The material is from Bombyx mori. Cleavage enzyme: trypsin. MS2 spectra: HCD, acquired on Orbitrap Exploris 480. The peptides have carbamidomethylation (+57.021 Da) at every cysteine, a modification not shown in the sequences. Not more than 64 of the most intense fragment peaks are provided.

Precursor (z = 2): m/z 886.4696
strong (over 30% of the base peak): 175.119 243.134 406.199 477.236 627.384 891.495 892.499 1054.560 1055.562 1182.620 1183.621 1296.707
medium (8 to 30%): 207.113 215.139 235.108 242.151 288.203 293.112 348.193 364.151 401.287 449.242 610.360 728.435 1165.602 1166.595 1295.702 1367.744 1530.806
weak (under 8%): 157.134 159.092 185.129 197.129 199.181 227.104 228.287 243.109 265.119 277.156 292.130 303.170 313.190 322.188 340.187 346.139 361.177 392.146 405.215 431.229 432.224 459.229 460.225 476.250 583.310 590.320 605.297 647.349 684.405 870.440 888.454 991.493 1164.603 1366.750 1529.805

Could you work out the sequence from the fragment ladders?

The 2+ precursor ion, m/z 886.4696, has neutral mass 1770.925 Da.

From a start of water plus a proton (19.018), the y ions read from the C-terminal end:
y1 175.119: +156.101 = R
y2 288.203: +113.084 = L/I
y3 401.287: +113.084 = L/I
y5 627.384: +226.097 = perhaps E + P (order unknown)
y6 728.435: +101.051 = T
y7 891.495: +163.060 = Y
y8 1054.560: +163.065 = Y
y9 1182.620: +128.060 = Q
y10 1295.702: +113.082 = L/I
y11 1366.750: +71.048 = A
y12 1529.805: +163.055 = Y
Difference between MH+ and the last y ion: 242.13 = perhaps E + L/I, or K + N (order unknown)

Series: b; read from: N-terminus; start: a proton (1.007):
b2 243.134: +242.127 = perhaps E + L/I, or K + N (order unknown)
b3 406.199: +163.065 = Y
b4 477.236: +71.037 = A
b5 590.320: +113.084 = L/I

Reading, N- to C-terminus: [242.127 Da]YALQYYT[226.097 Da]LLR (unresolved stretches are given as masses). Each L may be isoleucine.

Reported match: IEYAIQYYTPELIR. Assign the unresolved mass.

The gap of 242.127 is IE, calculated 242.127.
The gap of 226.097 is PE, calculated 226.095.
Total: 1770.919 Da calculated, 1770.925 Da from the precursor.

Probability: 0.99
Interpreted peaks:
b2	243.134
y9	1182.620
b3	406.199
y8	1054.560
y7	891.495
b4	477.236
y1	175.119
y5	627.384
a2	215.139
int YA	235.108
int EYA	364.151
y6	728.435
y9-17 iso1	1166.595
y9-17	1165.602
int IQ	242.151
y10	1295.702
y2	288.203
a4	449.242
int YA-28	207.113
int YAI	348.193
int EY	293.112
y3	401.287
y5-17	610.360
int AI-28	157.134
int AIQ	313.190
y11	1366.750
int AI	185.129
int PEL	340.187
int QY	292.130
int EYA-18	346.139
int IQY	405.215
int YAIQ	476.250
b5	590.320
int YT	265.119
y9-18	1164.603
int PE	227.104
b4-18	459.229
y12	1529.805